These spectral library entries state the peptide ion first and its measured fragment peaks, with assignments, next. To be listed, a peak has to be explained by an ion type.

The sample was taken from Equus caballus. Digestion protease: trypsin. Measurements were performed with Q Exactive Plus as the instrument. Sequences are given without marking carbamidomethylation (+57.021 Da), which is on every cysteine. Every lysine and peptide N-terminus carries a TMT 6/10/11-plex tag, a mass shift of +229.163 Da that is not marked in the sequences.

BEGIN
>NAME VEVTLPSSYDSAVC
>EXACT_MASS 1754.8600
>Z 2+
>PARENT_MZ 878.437
#MZ	Height	label
133.043	120	immonium C(cam)
136.076	388	immonium Y
157.097	34	internal PS-CO
159.077	33	internal SA
167.081	76	internal PS-H2O
179.048	726	y1
185.056	37	internal DS-H2O
185.092	77	internal PS
203.066	45	internal DS
223.108	77	internal SY-CO
230.170	206	intact tag
251.102	62	internal SY
254.113	153	internal PSS-H2O
256.092	62	internal DSA-H2O
272.124	50	internal PSS
274.103	34	internal DSA
278.116	267	y2
301.243	71	a1
329.239	88	b1
348.118	102	internal SYD-H2O
366.128	64	internal SYD
430.287	34	a2
458.281	183	b2
529.358	33	a3
550.215	211	internal PSSYD
557.349	211	b3
630.401	36	a4
637.243	46	internal PSSYDS
640.386	174	b4-H2O
658.396	542	b4
743.485	88	a5
753.469	231	b5-H2O
771.480	999	b5
937.559	36	b7-H2O
955.567	95	b7
1024.586	105	b8-H2O
1042.596	103	b8
1320.694	41	b10
1407.713	29	b11
1478.744	25	b12
END
Conf.: 99%

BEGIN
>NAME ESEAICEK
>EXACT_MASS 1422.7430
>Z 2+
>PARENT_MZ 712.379
#MZ	Height	label
102.055	72	immonium E
133.043	63	immonium C(cam)
230.170	999	intact tag
331.215	96	a1
359.211	169	b1
376.275	224	y1
418.250	49	a2
446.243	66	b2
505.316	65	y2
547.291	53	a3
575.285	198	b3
618.331	55	a4
646.322	235	b4
665.350	175	y3
703.376	45	parent-H2O²⁺
759.408	130	b5
778.422	64	y4
849.463	75	y5
1048.467	51	b7
1065.546	102	y7
END
Conf.: 99%

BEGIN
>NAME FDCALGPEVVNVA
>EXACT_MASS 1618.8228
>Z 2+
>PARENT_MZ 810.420
#MZ	Height	label
102.055	87	immonium E
120.081	217	immonium F
230.170	560	intact tag
268.165	51	internal LGP
284.123	611	internal GPE
313.185	104	internal VVN
326.170	196	internal PEV
349.242	55	a1
377.237	74	b1
383.192	72	internal GPEV
492.265	201	b2
624.298	54	a3
652.294	208	b3
695.337	166	a4
723.332	691	b4
808.421	209	a5
836.416	999	b5
893.438	947	b6
1091.535	92	a8
1119.532	629	b8
1218.604	172	b9
1317.656	64	b10
END
Conf.: 99%